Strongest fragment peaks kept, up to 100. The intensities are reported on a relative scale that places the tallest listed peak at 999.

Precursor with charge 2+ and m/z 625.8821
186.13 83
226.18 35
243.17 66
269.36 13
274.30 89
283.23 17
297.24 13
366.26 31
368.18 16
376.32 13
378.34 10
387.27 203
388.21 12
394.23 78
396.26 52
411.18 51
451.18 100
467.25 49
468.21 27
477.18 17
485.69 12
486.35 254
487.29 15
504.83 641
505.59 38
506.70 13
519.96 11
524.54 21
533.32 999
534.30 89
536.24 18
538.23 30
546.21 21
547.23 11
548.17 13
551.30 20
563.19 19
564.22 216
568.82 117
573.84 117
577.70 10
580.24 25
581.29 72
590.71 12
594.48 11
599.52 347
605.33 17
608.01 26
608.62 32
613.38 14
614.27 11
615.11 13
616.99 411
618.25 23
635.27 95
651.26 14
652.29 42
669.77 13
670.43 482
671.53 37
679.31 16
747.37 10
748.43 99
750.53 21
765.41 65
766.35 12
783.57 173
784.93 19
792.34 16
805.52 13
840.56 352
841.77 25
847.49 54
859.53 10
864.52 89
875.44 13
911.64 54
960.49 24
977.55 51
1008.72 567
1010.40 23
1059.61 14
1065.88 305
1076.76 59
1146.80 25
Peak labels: y2 274.30; y3 387.27; y4 486.35; y5 599.52; y6 670.43; y7 783.57; y8 840.56; y9 911.64; y10 1008.72; y10++ 504.83; y11 1065.88; y11++ 533.32; y12++ 568.82; b2 186.13; b3 243.17; b5 411.18; b7 581.29; b8 652.29; b9 765.41; b10 864.52; b11 977.55; b12 1076.76; b3-NH3 226.18; b5-NH3 394.23; b6-NH3 451.18; b7-NH3 564.22; b8-NH3 635.27; b9-NH3 748.43; b10-NH3 847.49; b11-NH3 960.49; prec-H2O++ 616.99; y3 isotope 388.21; y4 isotope 487.29; y6 isotope 671.53; b9 isotope 766.35
Best candidate: NAGPAGLAIVIVR
Certainty: 99%
Modified residues: none
Theoretical neutral mass: 1249.7507 Da
Matched intensity: 85%
Backbone bonds with an ion: 12 of 12
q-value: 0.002
Species: Paratrimastix pyriformis

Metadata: Sample source (organism): Paratrimastix pyriformis. Sample details: material: cells; tmt channels: differential centrifugation subcellular fractions (LOPIT). Protein cleavage by trypsin. Peptides were fragmented with CID and the spectra were recorded on Orbitrap Fusion. Fragment masses are of low resolution, good to about 0.5 m/z.